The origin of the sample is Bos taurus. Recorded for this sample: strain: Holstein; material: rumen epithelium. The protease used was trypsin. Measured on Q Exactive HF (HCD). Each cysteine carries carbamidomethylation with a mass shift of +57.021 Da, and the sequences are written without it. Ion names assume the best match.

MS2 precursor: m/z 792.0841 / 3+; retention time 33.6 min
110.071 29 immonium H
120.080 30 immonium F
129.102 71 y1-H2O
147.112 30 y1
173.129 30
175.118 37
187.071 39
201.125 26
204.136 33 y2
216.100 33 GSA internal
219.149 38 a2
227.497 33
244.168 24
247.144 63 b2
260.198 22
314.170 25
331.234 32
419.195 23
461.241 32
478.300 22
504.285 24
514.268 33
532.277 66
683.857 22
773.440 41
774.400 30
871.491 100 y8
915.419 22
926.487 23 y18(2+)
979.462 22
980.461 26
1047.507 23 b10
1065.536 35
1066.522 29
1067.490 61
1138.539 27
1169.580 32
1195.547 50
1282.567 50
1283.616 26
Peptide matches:
* VFIYHGSAN[Deamidated]GINTKPTQVLEGK: favoured
* VFIYHGSANGIN[Deamidated]TKPTQVLEGK: outside chance
Too few site-determining ions to place the modification firmly.
Precursor neutral mass: 2373.230 Da